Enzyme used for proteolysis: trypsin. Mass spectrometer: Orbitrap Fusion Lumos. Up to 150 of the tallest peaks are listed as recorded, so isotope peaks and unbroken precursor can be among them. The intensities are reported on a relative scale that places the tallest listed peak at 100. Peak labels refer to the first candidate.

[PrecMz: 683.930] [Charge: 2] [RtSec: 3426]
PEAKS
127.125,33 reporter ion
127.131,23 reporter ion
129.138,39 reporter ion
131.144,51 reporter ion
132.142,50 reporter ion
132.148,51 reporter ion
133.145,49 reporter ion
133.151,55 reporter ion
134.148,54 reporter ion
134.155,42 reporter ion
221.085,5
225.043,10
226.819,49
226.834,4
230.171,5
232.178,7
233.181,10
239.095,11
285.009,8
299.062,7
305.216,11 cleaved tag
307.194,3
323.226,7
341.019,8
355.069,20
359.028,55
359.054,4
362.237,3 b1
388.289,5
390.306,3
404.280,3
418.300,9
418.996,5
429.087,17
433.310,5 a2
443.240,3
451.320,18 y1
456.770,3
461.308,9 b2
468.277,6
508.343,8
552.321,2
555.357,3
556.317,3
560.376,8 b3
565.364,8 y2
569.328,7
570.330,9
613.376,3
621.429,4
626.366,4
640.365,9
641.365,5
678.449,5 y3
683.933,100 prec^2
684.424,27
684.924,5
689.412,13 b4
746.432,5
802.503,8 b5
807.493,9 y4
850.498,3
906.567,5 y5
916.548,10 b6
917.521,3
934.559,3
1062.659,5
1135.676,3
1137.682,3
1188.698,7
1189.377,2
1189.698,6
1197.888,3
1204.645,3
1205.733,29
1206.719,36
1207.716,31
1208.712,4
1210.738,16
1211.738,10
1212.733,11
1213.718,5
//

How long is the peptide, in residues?
7 amino acid residues.

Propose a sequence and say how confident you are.
(+304.21)-GVVELNK(+304.21)
Estimated confidence: almost certain, 99%